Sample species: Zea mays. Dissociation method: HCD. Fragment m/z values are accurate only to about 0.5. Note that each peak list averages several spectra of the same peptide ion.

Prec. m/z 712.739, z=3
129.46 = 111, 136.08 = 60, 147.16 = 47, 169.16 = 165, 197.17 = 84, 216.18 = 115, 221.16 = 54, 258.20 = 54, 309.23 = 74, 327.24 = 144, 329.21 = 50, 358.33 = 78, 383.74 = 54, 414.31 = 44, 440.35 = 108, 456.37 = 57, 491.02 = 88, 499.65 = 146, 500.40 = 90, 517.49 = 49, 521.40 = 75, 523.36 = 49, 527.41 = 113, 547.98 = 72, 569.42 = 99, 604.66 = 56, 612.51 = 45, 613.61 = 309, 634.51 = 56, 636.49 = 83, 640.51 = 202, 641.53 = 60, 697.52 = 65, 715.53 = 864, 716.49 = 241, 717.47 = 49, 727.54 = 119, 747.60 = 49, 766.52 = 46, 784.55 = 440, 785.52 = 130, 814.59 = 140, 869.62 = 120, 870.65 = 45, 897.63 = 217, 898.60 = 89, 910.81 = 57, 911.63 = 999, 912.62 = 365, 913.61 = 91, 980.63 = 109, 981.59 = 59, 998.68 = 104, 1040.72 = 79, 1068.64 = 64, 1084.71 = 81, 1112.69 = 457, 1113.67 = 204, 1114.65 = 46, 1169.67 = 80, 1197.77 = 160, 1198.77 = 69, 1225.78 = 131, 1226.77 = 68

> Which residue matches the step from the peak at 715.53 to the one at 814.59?
The interval measures 99.06 and matches valine (V), residue mass 99.07.

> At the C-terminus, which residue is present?
Lysine [K].

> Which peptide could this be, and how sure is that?
REQLLSGITNLPVPTQIEK, secure

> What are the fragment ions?
911.63 y8, 715.53 y6, 1112.69 b10, 784.55 b7, 912.62 y8 M+1, 613.61 b11^2, 716.49 y6 M+1, 897.63 b8, 1113.67 b10 M+1, 640.51 b5, 814.59 y7, 1225.78 b11, 785.52 b7 M+1, 869.62 a8, 727.54 b6, 527.41 b4, 980.63 b9-H2O, 998.68 b9, 898.60 b8 M+1, 491.02 b9-H2O^2, 358.33 y6^2, 547.98 b10-H2O^2, 1226.77 b11 M+1, 697.52 y6-H2O, 641.53 b5 M+1, 981.59 b9-H2O M+1, 456.37 y8^2, 517.49 y4, 147.16 y1, 766.52 b7-H2O, 612.51 a5, 414.31 b3

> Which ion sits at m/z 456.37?
m/z 456.37 is assigned as y8^2, that is, the last 8 residues (PVPTQIEK), charge 2+.

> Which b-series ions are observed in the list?
b3, b4, b5, b6, b7, b8, b9, b10 and b11.